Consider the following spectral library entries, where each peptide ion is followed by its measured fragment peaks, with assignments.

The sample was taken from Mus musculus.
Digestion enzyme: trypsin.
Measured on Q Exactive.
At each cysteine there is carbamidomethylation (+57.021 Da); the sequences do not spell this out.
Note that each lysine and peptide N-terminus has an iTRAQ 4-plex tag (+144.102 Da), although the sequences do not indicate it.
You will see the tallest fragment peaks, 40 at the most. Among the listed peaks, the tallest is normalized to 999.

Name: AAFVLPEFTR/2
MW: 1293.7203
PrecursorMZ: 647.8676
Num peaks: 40
110.071 294
120.081 548 imm. F
145.108 406 tag ion
158.092 161 y1-NH3
159.091 115
175.119 742 y1
188.151 162 a1
216.145 260 b1
227.102 180 int PE
258.194 182
287.184 349 b2
291.215 275
317.194 238
357.262 134
374.169 137 int PEF
402.283 242
406.210 118 y3-NH3
406.257 435 a3
423.235 462 y3
430.278 762
434.252 881 b3
438.284 266
462.268 111
505.324 130 a4
533.321 513 b4
537.353 137
543.363 356
609.314 320
632.304 289 y5-NH3
759.427 111
762.415 540 y6
826.425 183
847.421 131
861.484 503 y7
939.509 169
986.607 204
1008.551 362 y8
1079.588 641 y9
1149.672 325
1150.625 999
Reliability: 0.99

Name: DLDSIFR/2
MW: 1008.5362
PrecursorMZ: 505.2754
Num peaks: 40
102.055 251
104.053 151
110.071 85
120.081 286 imm. F
136.076 124
145.109 176 tag ion
146.064 254
158.092 104 y1-NH3
174.058 251
175.119 398 y1
197.128 118
215.139 159
245.124 106
260.136 167 b1
262.151 160
291.215 999
303.101 159
305.161 99 y2-NH3
390.193 92
390.283 157
392.262 181
393.191 133
406.187 92
438.283 476
464.228 455
488.248 137 b3
488.304 124
518.251 114
522.303 341 y4
553.310 111
575.277 157 b4
593.271 455
633.278 745
637.330 99 y5
682.354 102
706.356 232
732.347 156
750.414 165 y6
835.398 192
865.442 418
Reliability: 0.99

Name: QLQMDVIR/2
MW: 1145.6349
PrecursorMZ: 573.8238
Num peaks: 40
110.071 57
136.076 85
145.108 302 tag ion
158.093 84 y1-NH3
162.135 58
175.119 613 y1
229.064 160
242.150 93 int LQ
245.173 132 a1
271.177 130 y2-NH3
273.168 390 b1
288.203 80 y2
291.215 196
348.237 98
353.182 89
358.107 239
375.133 67 int QMD
386.252 100 b2
387.271 651 y3
427.243 57
429.144 102
487.337 85
502.300 87 y4
514.311 205 b3
547.333 97
556.322 120
565.312 244 parent-NH3++
618.370 123
633.340 164 y5
645.352 56 b4
655.353 60
743.347 129 b5-NH3
744.369 95 y6-NH3
760.379 451 b5
761.395 327 y6
859.448 101 b6
874.482 623 y7
984.531 167
985.517 302
1002.540 999
Reliability: 0.99